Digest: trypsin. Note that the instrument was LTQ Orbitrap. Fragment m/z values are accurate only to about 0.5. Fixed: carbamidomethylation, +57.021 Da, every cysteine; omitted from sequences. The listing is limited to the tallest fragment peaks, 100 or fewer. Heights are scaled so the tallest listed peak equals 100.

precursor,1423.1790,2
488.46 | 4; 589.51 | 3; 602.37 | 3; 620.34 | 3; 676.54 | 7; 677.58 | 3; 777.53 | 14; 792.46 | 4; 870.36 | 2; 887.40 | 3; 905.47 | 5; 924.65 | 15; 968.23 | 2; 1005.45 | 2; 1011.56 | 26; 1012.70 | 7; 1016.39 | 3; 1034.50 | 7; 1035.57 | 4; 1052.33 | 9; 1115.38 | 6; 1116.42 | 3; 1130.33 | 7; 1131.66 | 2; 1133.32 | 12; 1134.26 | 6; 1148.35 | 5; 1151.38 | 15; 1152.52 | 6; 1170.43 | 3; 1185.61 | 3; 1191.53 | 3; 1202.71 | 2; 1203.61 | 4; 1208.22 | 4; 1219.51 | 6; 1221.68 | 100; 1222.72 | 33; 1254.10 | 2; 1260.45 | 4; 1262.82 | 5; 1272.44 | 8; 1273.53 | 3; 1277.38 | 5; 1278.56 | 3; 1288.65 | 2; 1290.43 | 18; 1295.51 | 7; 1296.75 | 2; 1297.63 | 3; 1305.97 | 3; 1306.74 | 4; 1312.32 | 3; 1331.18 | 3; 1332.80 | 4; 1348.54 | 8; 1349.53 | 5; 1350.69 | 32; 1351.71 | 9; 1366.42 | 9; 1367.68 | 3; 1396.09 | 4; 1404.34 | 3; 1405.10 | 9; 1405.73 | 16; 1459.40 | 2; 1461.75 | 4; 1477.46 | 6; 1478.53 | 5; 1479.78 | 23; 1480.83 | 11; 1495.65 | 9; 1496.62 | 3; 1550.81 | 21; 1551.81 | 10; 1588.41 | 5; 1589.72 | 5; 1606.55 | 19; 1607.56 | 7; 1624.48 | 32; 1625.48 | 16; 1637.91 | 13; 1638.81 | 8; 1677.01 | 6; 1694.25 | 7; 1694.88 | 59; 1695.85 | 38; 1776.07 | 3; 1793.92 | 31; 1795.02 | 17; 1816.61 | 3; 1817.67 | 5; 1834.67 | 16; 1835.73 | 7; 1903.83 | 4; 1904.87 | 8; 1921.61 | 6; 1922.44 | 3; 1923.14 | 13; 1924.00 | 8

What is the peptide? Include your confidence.
FSSGQIGDMEVGSAEEPLSFTSTSILR
Estimated probability: 99%

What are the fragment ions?
- 488.46: y(4)
- 589.51: y(5)
- 602.37: b(6)-H2O
- 620.34: b(6)
- 676.54: y(6)
- 677.58: y(6) isotope
- 777.53: y(7)
- 792.46: b(8)
- 905.47: b(9)-H2O
- 924.65: y(8)
- 1011.56: y(9)
- 1012.70: y(9) isotope
- 1034.50: b(10)-H2O
- 1052.33: b(10)
- 1133.32: b(11)-H2O
- 1134.26: b(11)-H2O isotope
- 1151.38: b(11)
- 1152.52: b(11) isotope
- 1191.53: b(12)-NH3
- 1203.61: y(11)-H2O
- 1221.68: y(11)
- 1222.72: y(11) isotope
- 1262.82: y(24) 2+
- 1295.51: b(13)
- 1332.80: y(12)-H2O
- 1348.54: b(14)-H2O
- 1350.69: y(12)
- 1351.71: y(12) isotope
- 1366.42: b(14)
- 1461.75: y(13)-H2O
- 1479.78: y(13)
- 1480.83: y(13) isotope
- 1495.65: b(15)
- 1496.62: b(15) isotope
- 1550.81: y(14)
- 1551.81: y(14) isotope
- 1606.55: b(16)-H2O
- 1624.48: b(16)
- 1625.48: b(16) isotope
- 1637.91: y(15)
- 1638.81: y(15) isotope
- 1694.88: y(16)
- 1695.85: y(16) isotope
- 1793.92: y(17)
- 1795.02: y(17) isotope
- 1834.67: b(18)
- 1835.73: b(18) isotope
- 1903.83: b(19)-H2O
- 1923.14: y(18)
- 1924.00: y(18) isotope

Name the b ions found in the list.
b6, b8, b10, b11, b13, b14, b15, b16 and b18.

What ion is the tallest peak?
m/z 1221.68 is identified as y(11), representing the last 11 residues (PLSFTSTSILR), charge 1+.

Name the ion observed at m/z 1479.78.
Ion: y(13). m/z: 1479.78. Corresponds to the last 13 residues (EEPLSFTSTSILR), charge 1+.

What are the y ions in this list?
y4, y5, y6, y7, y8, y9, y11, y12, y13, y14, y15, y16, y17, y18 and y24.